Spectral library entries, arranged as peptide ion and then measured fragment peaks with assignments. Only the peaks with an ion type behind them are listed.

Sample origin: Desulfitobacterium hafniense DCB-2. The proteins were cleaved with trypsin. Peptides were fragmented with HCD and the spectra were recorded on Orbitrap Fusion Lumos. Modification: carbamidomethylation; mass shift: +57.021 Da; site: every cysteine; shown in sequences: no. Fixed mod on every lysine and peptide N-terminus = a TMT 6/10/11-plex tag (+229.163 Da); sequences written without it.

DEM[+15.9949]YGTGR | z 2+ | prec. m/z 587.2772
BEGIN PEAKS
	(112.088,13) "imm R-NH3"
	(136.077,49) "imm Y"
	(158.093,59) "y1-NH3"
	(175.120,66) "y1"
	(215.115,39) "y2-NH3"
	(230.172,41) "cleaved tag"
	(232.142,50) "y2"
	(316.164,51) "y3-NH3"
	(317.204,27) "a1"
	(345.200,80) "b1"
	(373.185,18) "y4-NH3"
	(390.212,26) "y4"
	(446.248,80) "a2"
	(474.243,90) "b2"
	(536.250,31) "y5-NH3"
	(553.277,43) "y5"
	(555.279,999) "prec-CH4SO^2+"
	(557.281,87) "b3-CH4SO"
	(578.273,14) "prec-H2O^2+"
	(621.280,27) "b3"
	(636.314,62) "y6-CH4SO"
	(720.345,49) "b4-CH4SO"
	(765.357,116) "y7-CH4SO"
	(777.367,72) "b5-CH4SO"
	(878.415,31) "b6-CH4SO"
	(935.436,18) "b7-CH4SO"
END PEAKS
Est. probability: 99%

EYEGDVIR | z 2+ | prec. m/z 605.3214
BEGIN PEAKS
	(102.055,12) "imm E"
	(112.087,18) "imm R-NH3"
	(136.076,43) "imm Y"
	(157.109,11) "y1-H2O"
	(158.093,72) "y1-NH3"
	(175.120,392) "y1"
	(185.166,47) "VI-CO internal"
	(213.161,22) "VI internal"
	(230.171,195) "cleaved tag"
	(265.120,27) "YE-CO internal"
	(271.178,96) "y2-NH3"
	(272.125,19) "GDV internal"
	(284.089,21) "EGD-H2O internal"
	(288.204,92) "y2"
	(293.115,45) "YE internal"
	(302.100,24) "EGD internal"
	(331.220,101) "a1"
	(350.136,14) "YEG internal"
	(359.215,166) "b1"
	(370.247,20) "y3-NH3"
	(387.273,370) "y3"
	(401.169,15) "EGDV internal"
	(465.164,55) "YEGD internal"
	(485.274,19) "y4-NH3"
	(494.284,30) "a2"
	(502.301,13) "y4"
	(522.279,92) "b2"
	(559.323,121) "y5"
	(596.317,15) "prec-H2O^2+"
	(623.327,35) "a3"
	(651.323,101) "b3"
	(688.366,38) "y6"
	(708.344,72) "b4"
	(805.361,21) "b5-H2O"
	(823.371,999) "b5"
	(851.430,161) "y7"
	(894.445,47) "a6"
	(922.440,208) "b6"
END PEAKS
Est. probability: 99%

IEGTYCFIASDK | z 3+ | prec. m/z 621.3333
BEGIN PEAKS
	(120.081,755) "imm F"
	(133.043,272) "imm C(cam)"
	(136.076,377) "imm Y"
	(157.134,26) "IA-CO internal"
	(159.077,13) "GT internal"
	(185.129,20) "IA internal"
	(230.171,361) "cleaved tag"
	(233.166,76) "FI-CO internal"
	(261.161,21) "FI internal"
	(280.112,77) "CF-CO internal"
	(308.107,24) "CF internal"
	(315.261,60) "a1"
	(316.186,14) "y4-H2O^2+"
	(324.103,12) "YC internal"
	(343.256,119) "b1"
	(376.277,592) "y1"
	(444.304,21) "a2"
	(472.299,153) "b2"
	(491.305,278) "y2"
	(529.321,155) "b3"
	(560.327,35) "y3-H2O"
	(578.337,732) "y3"
	(602.374,130) "a4"
	(612.358,189) "b4-H2O"
	(630.369,754) "b4"
	(649.375,999) "y4"
	(744.449,22) "y5-H2O"
	(762.459,199) "y5"
	(765.438,164) "a5"
	(775.422,87) "b5-H2O"
	(793.433,559) "b5"
	(909.529,48) "y6"
	(925.469,288) "a6"
	(935.454,13) "b6-H2O"
	(953.464,696) "b6"
	(1072.538,168) "a7"
	(1100.533,264) "b7"
END PEAKS
Est. probability: 99%

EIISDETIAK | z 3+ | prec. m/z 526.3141
BEGIN PEAKS
	(102.055,56) "imm E"
	(175.072,12) "SD-CO internal"
	(185.057,15) "SD-H2O internal"
	(187.145,91) "TI-CO internal"
	(203.067,43) "SD internal"
	(215.140,13) "TI internal"
	(217.083,15) "DE-CO internal"
	(230.171,150) "cleaved tag"
	(245.078,43) "DE internal"
	(332.110,15) "SDE internal"
	(359.215,187) "b1"
	(376.278,320) "y1"
	(444.304,62) "a2"
	(447.315,999) "y2"
	(472.299,360) "b2"
	(557.389,29) "a3"
	(560.400,192) "y3"
	(585.384,251) "b3"
	(644.422,11) "y4-NH3"
	(654.406,40) "b4-H2O"
	(661.448,60) "y4"
	(672.416,112) "b4"
	(769.433,28) "b5-H2O"
	(787.443,404) "b5"
	(888.491,48) "y6-NH3"
	(916.486,204) "b6"
	(989.539,30) "a7"
	(999.523,136) "b7-H2O"
	(1000.526,138) "b7-H2O 13C"
	(1017.534,76) "b7"
END PEAKS
Est. probability: 99%

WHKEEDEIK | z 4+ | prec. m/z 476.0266
BEGIN PEAKS
	(102.055,70) "imm E"
	(110.072,43) "imm H"
	(217.083,22) "ED-CO internal"
	(227.067,17) "ED-H2O internal"
	(230.171,756) "cleaved tag"
	(245.078,33) "ED internal"
	(277.159,222) "b2^2+"
	(304.195,88) "b3^3+"
	(347.209,143) "b4^3+"
	(359.251,27) "y1-NH3"
	(376.278,999) "y1"
	(388.256,35) "a1"
	(390.224,80) "b5^3+"
	(416.252,94) "b1"
	(428.566,229) "b6^3+"
	(455.789,169) "b3^2+"
	(471.581,19) "b7^3+"
	(471.915,21) "b7^3+ 13C"
	(487.310,27) "KE internal"
	(489.362,294) "y2"
	(520.311,92) "b4^2+"
	(525.316,24) "a2"
	(553.311,65) "b2"
	(584.832,56) "b5^2+"
	(600.395,90) "y3-H2O"
	(616.354,17) "KEE internal"
	(618.405,112) "y3"
	(633.340,27) "b6-H2O^2+"
	(633.842,30) "b6-H2O^2+ 13C"
	(642.346,396) "b6^2+"
	(674.893,13) "y7^2+"
	(675.394,14) "y7^2+ 13C"
	(697.862,16) "b7-H2O^2+"
	(706.867,109) "b7^2+"
	(731.381,58) "KEED internal"
	(733.433,75) "y4"
	(844.466,17) "y5-H2O"
	(862.476,27) "y5"
	(991.519,15) "y6"
END PEAKS
Est. probability: 99%